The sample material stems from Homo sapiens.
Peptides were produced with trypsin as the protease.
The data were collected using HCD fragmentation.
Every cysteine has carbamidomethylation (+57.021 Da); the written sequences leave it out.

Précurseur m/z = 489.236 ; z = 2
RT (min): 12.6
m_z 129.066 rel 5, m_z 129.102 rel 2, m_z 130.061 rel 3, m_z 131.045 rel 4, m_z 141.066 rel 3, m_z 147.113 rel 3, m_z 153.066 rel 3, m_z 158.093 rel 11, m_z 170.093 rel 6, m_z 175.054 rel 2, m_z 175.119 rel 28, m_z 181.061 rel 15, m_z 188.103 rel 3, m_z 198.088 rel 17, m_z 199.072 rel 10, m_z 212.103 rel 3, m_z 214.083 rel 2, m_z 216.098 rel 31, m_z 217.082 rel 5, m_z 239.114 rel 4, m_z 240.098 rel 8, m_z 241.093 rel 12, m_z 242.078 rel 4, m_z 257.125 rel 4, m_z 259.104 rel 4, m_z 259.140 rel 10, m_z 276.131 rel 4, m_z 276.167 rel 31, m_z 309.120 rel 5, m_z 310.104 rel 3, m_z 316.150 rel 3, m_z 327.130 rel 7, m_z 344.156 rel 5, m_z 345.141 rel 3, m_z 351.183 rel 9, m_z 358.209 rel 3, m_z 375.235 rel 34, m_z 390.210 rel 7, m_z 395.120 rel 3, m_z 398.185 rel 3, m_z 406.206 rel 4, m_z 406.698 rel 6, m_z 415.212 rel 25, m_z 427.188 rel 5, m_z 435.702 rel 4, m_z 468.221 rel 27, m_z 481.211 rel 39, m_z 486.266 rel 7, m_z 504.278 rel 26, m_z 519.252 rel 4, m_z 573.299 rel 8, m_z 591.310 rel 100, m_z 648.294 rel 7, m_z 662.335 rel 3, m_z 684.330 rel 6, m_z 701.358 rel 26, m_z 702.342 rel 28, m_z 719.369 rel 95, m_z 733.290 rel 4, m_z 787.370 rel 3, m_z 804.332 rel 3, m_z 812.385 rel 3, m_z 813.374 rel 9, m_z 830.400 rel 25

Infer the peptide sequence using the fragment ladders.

For the precursor at m/z 489.236 in charge state 2+, the neutral mass is 976.457 Da.

y ions read from the C-terminal end; the starting point is water plus a proton (19.018):
y1 175.119: +156.101 = R
y2 276.167: +101.048 = T
y3 375.235: +99.068 = V
y4 504.278: +129.043 = E
y5 591.310: +87.032 = S
y6 719.369: +128.059 = Q
End of the y ladder to MH+: 258.10 = a gap consistent with E + E

b ladder, read from the N-terminal end, beginning with a proton (1.007):
b1 131.045: +130.038 = S with the terminal +43.01
b2 259.104: +128.059 = Q

With a calculated mass of 976.457 Da, (carb)-SQQSEVTR is the matched peptide.

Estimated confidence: confident, 99%
What each peak is:
131.045  b1
158.093  y1-NH3
175.119  y1
188.103  int. QS-CO
198.088  int. QS-H2O
199.072  int. SE-H2O
216.098  int. QS
217.082  int. SE
241.093  b2-H2O
242.078  b2-NH3
257.125  int. QQ
259.104  b2
259.140  y2-NH3
276.167  y2
316.150  int. SEV
327.130  int. QSE-H2O
344.156  int. QQS
345.141  int. QSE
351.183  y6-H2O 2+
358.209  y3-NH3
375.235  y3
415.212  y7-H2O 2+
486.266  y4-H2O
504.278  y4
573.299  y5-H2O
591.310  y5
701.358  y6-H2O
702.342  y6-NH3
719.369  y6
830.400  y7-NH3